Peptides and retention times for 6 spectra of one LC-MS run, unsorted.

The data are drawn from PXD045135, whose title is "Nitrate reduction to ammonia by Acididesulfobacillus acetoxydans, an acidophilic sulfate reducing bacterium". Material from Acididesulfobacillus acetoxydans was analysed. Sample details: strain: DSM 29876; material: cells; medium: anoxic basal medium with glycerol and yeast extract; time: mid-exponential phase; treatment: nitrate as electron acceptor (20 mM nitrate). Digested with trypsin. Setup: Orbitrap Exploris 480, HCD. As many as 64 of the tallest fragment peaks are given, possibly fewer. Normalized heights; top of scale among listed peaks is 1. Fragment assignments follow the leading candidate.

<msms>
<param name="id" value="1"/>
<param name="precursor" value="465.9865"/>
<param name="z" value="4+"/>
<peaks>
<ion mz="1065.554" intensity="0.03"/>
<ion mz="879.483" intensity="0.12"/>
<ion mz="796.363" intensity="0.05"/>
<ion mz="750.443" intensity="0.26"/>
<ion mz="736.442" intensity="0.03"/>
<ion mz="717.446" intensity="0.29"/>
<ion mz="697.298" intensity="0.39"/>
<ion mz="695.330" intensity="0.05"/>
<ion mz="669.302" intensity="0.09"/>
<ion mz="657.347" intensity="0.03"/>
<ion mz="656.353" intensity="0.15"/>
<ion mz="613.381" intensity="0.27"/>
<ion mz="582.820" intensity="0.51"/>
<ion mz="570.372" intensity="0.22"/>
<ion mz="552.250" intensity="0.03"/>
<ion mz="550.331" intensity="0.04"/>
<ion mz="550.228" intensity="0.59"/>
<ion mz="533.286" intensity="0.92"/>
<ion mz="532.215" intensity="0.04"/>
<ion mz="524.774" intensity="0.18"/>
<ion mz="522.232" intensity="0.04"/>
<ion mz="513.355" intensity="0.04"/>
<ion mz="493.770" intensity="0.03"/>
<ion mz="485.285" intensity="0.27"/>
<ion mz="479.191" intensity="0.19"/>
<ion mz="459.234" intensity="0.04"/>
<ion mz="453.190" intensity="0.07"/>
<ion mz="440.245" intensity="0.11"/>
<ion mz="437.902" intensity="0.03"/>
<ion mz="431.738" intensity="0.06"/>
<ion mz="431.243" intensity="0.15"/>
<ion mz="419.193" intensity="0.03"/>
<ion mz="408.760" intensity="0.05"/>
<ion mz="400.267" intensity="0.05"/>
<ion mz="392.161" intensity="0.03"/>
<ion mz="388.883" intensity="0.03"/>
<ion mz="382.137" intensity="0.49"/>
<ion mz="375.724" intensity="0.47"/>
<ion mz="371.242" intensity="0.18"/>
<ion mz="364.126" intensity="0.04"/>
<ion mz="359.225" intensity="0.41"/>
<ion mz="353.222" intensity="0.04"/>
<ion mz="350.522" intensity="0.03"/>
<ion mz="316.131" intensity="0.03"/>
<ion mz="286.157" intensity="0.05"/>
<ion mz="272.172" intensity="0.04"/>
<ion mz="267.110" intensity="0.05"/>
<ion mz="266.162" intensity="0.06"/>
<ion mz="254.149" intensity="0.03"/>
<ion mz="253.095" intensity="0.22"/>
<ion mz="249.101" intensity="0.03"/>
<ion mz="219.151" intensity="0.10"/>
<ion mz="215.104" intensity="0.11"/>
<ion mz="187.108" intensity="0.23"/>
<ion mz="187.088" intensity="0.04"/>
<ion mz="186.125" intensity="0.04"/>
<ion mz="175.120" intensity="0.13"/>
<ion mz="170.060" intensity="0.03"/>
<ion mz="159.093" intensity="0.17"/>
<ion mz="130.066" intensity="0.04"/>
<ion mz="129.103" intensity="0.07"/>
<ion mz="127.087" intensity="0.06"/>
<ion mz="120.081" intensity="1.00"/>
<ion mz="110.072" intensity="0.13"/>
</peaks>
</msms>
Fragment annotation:
110.07 → imm(H)
120.08 → imm(F)
159.09 → imm(W)
175.12 → y(1)
186.13 → y(3)²⁺
249.10 → int HE-H2O
253.10 → b(2)
266.16 → int HK
267.11 → int HE
286.16 → int VW
316.13 → int WE
364.13 → b(3)-H2O
371.24 → y(3)
375.72 → y(6)²⁺
382.14 → b(3)
388.88 → y(9)³⁺
431.24 → y(7)-H2O²⁺
437.90 → y(10)³⁺
440.25 → y(7)²⁺
453.19 → int WEH
479.19 → b(4)
485.29 → y(4)
522.23 → a(5)
524.77 → y(8)-NH3²⁺
532.22 → b(5)-H2O
533.29 → y(8)²⁺
550.23 → b(5)
582.82 → y(9)²⁺
613.38 → y(5)
656.35 → y(10)²⁺
669.30 → a(6)
697.30 → b(6)
750.44 → y(6)
796.36 → b(7)
879.48 → y(7)
1065.55 → y(8)
Assignment: DHEPAFVWEHKNPVR - almost certain, 99%
Further peaks fit a co-eluting peptide: DVFGLKPR/2 at m/z 466.27, with b(2) 215.10, y(2) 272.17, y(3) 400.27, b(4) 419.19, y(4) 513.36, y(5) 570.37, y(6) 717.45
Elution time: 18.0 minutes

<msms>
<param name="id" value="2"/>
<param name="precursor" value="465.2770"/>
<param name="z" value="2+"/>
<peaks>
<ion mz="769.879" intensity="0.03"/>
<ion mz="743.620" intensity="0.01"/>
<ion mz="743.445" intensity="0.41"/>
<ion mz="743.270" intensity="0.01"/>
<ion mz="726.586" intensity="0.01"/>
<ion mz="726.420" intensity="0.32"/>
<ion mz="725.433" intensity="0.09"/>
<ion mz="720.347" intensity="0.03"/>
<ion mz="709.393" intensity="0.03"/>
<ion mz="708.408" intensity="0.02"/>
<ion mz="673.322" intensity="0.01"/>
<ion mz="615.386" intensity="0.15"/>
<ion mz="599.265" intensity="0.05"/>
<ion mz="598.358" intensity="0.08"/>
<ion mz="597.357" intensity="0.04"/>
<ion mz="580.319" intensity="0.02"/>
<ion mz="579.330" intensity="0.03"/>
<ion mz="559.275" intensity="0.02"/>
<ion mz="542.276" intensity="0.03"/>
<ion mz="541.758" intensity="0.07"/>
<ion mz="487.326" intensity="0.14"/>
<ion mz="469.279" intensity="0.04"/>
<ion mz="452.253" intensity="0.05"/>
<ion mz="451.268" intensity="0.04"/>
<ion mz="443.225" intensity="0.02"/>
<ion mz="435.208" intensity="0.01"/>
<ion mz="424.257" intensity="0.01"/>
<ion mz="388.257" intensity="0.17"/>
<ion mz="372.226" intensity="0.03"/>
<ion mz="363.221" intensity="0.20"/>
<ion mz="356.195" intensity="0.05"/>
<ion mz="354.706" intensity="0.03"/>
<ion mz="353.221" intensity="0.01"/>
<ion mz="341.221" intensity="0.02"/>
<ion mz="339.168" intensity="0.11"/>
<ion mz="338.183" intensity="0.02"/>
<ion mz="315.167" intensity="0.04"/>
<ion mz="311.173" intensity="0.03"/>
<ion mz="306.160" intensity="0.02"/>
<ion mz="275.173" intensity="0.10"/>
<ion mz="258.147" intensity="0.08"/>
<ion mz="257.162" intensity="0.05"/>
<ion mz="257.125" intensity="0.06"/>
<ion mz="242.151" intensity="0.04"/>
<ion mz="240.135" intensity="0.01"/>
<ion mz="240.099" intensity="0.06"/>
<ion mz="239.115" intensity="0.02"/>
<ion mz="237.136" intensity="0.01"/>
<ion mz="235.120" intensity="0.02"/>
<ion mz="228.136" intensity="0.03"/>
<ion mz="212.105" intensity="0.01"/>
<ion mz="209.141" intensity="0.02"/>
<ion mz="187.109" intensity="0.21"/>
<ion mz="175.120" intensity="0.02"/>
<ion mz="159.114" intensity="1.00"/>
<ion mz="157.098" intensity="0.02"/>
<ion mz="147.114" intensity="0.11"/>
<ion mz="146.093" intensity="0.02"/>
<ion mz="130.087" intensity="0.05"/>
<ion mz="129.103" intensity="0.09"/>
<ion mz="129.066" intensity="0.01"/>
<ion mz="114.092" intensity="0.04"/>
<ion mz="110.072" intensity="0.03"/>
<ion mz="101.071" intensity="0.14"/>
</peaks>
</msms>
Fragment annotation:
101.07 → imm(Q)
129.10 → y(1)-H2O
130.09 → y(1)-NH3
147.11 → y(1)
159.11 → a(2)
187.11 → b(2)
228.14 → int VQ
242.15 → int LQ
257.13 → int QQ
257.16 → y(2)-H2O
258.15 → y(2)-NH3
275.17 → y(2)
315.17 → b(3)
341.22 → int QVL
356.20 → int VQQ
372.23 → y(6)²⁺
388.26 → y(3)
443.23 → b(4)
469.28 → int QQVL
487.33 → y(4)
598.36 → y(5)-NH3
615.39 → y(5)
726.42 → y(6)-NH3
743.45 → y(6)
Assignment: SVQQVLQK - almost certain, 99%
Elution time: 10.4 minutes

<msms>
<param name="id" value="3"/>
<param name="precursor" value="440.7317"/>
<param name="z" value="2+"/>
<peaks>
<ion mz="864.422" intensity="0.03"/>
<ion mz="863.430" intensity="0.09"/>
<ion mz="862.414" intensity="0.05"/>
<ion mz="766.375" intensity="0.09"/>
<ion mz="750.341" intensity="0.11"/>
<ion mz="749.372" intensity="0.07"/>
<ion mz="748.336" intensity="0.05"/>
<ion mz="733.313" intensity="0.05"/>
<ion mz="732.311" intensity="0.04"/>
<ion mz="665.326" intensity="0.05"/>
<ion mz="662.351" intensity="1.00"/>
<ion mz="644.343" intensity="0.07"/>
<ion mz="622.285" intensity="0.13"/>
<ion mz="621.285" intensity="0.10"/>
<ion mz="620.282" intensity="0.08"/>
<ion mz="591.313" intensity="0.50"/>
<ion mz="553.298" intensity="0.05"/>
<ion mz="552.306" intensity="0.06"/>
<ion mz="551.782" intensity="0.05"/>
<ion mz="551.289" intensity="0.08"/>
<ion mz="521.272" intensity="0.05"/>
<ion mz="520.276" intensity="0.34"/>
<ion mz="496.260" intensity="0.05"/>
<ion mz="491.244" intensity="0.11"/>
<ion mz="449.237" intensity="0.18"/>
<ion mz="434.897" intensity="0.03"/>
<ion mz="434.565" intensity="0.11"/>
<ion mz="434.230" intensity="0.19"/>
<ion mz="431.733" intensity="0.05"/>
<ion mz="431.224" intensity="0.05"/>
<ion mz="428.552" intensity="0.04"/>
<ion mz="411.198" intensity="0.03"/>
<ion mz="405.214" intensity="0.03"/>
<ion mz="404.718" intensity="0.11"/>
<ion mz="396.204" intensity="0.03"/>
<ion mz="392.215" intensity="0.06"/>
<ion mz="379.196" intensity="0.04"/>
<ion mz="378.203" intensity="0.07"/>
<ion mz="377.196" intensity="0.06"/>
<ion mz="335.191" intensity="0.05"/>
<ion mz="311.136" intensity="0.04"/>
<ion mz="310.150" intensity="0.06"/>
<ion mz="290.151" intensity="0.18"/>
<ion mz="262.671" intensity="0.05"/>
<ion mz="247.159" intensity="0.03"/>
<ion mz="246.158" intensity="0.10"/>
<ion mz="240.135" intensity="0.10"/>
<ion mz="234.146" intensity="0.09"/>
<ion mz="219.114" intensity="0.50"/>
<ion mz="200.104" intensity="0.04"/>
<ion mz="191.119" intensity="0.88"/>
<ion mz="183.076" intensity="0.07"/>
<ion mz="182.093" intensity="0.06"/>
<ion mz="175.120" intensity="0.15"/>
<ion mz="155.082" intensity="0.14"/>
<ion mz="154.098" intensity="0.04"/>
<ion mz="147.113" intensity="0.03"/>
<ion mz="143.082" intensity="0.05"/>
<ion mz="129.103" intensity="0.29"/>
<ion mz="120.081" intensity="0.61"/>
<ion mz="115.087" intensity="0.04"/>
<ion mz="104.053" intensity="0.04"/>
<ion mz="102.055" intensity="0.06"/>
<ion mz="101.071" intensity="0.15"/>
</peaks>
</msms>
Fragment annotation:
115.09 → int AA-CO
120.08 → imm(F)
129.10 → y(1)-H2O
143.08 → int AA
147.11 → y(1)
191.12 → a(2)
200.10 → int AAG
219.11 → b(2)
234.15 → y(2)
290.15 → b(3)
335.19 → y(3)
392.22 → y(4)
396.20 → y(9)-H2O²⁺
405.21 → y(9)²⁺
431.22 → y(5)-H2O
449.24 → y(5)
520.28 → y(6)
591.31 → y(7)
644.34 → y(8)-H2O
662.35 → y(8)
Assignment: AFAAAGGTSK - almost certain, 99%
Elution time: 6.6 minutes

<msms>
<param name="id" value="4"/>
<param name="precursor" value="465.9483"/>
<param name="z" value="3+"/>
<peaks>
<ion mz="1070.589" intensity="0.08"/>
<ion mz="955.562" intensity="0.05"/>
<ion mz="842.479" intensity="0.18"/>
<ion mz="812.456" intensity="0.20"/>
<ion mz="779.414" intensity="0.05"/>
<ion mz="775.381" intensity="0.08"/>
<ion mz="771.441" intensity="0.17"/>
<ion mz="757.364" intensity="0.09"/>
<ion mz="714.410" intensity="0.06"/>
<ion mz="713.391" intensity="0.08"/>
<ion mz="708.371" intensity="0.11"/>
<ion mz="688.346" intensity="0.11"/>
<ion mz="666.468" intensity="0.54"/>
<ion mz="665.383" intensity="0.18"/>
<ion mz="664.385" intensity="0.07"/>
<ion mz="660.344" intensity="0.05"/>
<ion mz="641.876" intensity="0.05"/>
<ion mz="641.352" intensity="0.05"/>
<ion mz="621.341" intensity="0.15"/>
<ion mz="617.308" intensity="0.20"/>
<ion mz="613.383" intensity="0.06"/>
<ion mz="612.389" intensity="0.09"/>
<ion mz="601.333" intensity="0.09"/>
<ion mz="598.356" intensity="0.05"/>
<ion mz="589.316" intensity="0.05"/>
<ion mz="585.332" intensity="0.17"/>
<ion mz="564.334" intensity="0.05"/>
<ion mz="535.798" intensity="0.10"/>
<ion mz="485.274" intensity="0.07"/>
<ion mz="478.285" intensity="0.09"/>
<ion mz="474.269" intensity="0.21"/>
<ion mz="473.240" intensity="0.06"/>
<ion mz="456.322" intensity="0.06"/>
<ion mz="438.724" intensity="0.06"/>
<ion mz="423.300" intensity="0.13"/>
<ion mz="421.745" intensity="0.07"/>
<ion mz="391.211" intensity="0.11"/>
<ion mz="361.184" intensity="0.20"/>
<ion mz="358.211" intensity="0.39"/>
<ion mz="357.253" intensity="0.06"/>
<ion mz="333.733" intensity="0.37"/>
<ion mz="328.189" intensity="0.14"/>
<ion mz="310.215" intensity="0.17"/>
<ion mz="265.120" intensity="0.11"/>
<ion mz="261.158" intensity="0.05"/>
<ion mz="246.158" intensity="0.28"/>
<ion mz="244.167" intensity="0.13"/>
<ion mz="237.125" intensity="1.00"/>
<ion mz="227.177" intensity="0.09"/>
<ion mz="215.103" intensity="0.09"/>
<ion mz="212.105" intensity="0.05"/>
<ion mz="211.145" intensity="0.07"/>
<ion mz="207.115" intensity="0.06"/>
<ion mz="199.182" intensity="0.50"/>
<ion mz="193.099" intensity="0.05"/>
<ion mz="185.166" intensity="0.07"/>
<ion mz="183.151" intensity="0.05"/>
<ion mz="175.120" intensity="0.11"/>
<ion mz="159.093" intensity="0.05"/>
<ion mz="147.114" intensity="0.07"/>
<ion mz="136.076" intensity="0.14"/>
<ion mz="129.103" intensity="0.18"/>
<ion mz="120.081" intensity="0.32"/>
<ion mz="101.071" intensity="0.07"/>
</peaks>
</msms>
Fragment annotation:
129.10 → y(1)-H2O
147.11 → y(1)
199.18 → a(2)
227.18 → b(2)
237.13 → y(4)²⁺
261.16 → y(2)
328.19 → int IVD
358.21 → y(3)
421.75 → y(8)²⁺
473.24 → y(4)
478.29 → y(9)²⁺
535.80 → y(10)²⁺
585.33 → y(11)²⁺
601.33 → y(5)
641.88 → y(12)²⁺
714.41 → y(6)
771.44 → y(7)
842.48 → y(8)
955.56 → y(9)
1070.59 → y(10)
Assignment: IIVDLAGIKDPNK - almost certain, 99%
Further peaks fit a co-eluting peptide: SRFPEASFIDAR/3 at m/z 465.91, with y(1) 175.12, y(2) 246.16, y(3) 361.18, b(3) 391.21, y(4) 474.27, b(5) 617.31, y(5) 621.34, b(6) 688.35, y(6) 708.37, b(7) 775.38, y(7) 779.41
Elution time: 23.3 minutes

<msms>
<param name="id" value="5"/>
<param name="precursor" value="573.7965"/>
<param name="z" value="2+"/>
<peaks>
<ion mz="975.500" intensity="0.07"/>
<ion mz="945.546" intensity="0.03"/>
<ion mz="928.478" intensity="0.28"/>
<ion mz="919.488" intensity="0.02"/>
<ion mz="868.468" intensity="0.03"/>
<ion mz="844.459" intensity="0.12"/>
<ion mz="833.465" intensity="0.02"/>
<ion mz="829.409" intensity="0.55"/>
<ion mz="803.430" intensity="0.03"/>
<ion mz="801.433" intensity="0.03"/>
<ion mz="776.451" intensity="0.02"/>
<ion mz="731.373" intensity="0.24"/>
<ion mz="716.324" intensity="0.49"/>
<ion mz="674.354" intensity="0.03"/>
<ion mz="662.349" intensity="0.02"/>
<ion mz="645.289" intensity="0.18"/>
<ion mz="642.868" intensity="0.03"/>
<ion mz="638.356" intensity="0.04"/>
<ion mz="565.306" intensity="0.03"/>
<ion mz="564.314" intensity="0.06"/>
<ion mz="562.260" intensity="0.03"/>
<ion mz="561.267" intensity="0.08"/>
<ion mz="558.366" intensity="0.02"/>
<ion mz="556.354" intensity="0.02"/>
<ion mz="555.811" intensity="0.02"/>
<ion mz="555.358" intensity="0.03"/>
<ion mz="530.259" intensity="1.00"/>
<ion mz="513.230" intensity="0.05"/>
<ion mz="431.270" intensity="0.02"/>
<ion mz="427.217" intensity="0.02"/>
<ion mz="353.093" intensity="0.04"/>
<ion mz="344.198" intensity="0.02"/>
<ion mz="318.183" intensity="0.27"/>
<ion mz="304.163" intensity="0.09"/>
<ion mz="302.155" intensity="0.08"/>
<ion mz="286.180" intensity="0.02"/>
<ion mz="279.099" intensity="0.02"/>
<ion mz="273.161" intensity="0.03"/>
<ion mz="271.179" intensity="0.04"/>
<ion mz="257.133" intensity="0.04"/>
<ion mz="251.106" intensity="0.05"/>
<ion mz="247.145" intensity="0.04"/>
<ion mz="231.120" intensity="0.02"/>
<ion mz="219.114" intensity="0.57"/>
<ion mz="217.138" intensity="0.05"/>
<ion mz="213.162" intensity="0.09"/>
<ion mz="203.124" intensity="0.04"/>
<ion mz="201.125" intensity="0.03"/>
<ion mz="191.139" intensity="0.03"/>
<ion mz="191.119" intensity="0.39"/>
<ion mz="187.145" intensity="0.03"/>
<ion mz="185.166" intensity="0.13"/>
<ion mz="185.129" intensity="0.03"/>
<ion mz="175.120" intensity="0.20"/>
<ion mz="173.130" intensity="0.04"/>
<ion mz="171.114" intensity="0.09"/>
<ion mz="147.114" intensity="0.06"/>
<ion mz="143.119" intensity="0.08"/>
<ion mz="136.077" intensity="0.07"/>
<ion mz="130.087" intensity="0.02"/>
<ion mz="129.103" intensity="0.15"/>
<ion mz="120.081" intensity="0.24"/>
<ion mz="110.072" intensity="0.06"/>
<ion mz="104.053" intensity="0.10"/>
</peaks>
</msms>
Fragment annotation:
120.08 → imm(F)
175.12 → y(1)
185.13 → int LA
185.17 → int VL-CO
191.12 → a(2)
213.16 → int VL
219.11 → b(2)
247.15 → int FV
304.16 → y(2)
318.18 → b(3)
431.27 → b(4)
513.23 → y(4)-NH3
530.26 → y(4)
645.29 → y(5)
716.32 → y(6)
829.41 → y(7)
928.48 → y(8)
Assignment: AFVLADPEER - almost certain, 99%
Elution time: 23.0 minutes

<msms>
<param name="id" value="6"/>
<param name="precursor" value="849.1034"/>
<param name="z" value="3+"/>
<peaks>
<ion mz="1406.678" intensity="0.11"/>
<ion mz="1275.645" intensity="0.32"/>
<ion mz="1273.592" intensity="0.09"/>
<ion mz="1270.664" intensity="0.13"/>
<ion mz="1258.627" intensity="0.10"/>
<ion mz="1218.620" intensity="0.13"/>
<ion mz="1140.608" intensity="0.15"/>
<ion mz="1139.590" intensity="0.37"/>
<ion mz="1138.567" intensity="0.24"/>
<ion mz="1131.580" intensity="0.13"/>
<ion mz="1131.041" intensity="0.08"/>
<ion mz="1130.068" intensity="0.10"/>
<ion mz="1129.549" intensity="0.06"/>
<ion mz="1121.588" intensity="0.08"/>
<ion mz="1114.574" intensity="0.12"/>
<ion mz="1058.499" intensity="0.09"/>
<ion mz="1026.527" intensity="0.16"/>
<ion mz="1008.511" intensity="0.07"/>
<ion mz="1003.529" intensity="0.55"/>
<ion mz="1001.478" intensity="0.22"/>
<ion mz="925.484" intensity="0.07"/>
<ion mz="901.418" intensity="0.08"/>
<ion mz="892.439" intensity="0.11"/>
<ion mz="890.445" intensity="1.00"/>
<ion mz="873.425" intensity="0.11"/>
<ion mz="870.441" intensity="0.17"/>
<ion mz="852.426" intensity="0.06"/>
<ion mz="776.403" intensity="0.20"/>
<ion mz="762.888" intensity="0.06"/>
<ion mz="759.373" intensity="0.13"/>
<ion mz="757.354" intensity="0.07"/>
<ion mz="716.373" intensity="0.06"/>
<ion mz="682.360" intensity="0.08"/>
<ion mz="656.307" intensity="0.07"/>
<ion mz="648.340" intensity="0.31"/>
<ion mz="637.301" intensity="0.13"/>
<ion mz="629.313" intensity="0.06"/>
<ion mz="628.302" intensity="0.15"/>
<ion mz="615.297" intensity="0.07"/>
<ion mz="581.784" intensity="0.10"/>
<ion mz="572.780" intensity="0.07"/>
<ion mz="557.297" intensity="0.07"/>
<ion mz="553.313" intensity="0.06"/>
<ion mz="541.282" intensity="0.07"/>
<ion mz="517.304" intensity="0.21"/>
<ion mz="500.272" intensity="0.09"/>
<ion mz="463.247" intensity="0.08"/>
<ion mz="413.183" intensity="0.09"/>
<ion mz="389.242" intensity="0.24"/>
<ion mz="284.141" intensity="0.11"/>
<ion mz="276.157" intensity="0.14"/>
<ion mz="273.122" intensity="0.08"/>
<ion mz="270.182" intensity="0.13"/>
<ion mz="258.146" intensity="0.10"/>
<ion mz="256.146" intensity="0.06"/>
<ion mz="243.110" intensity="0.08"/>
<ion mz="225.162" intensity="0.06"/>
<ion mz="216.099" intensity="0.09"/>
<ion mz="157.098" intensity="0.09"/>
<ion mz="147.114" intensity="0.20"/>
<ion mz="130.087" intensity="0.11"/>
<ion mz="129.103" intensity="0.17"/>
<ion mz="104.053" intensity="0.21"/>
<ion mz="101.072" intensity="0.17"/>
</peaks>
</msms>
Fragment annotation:
101.07 → imm(Q)
104.05 → imm(M)
129.10 → a(2)
130.09 → y(1)-NH3
147.11 → y(1)
157.10 → b(2)
216.10 → int SQ
243.11 → int NQ
256.15 → int PW-CO
258.15 → y(2)-H2O
270.18 → b(3)
273.12 → int GSQ
276.16 → y(2)
284.14 → int PW
389.24 → y(3)
413.18 → int PWE
463.25 → b(8)²⁺
500.27 → y(4)-NH3
517.30 → y(4)
541.28 → int PWEK
553.31 → b(5)
557.30 → y(9)-H2O²⁺
629.31 → y(11)-H2O²⁺
648.34 → y(5)
656.31 → int PWEKD
682.36 → b(6)
757.35 → int PWEKDT
759.37 → y(6)-NH3
762.89 → b(14)-H2O²⁺
776.40 → y(6)
873.43 → y(7)-NH3
890.45 → y(7)
925.48 → b(8)
1003.53 → y(8)
1008.51 → b(9)-H2O
1026.53 → b(9)
1114.57 → y(9)-NH3
1121.59 → b(10)-H2O
1129.55 → y(19)-H2O²⁺
1130.07 → y(19)-NH3²⁺
1131.58 → y(9)
1138.57 → y(19)²⁺
1218.62 → y(10)
1258.63 → y(11)-NH3
1270.66 → b(11)
1275.65 → y(11)
1406.68 → y(12)
Assignment: VGLPWEKDTLMGSQINQMQLEK - almost certain, 99%
Elution time: 32.8 minutes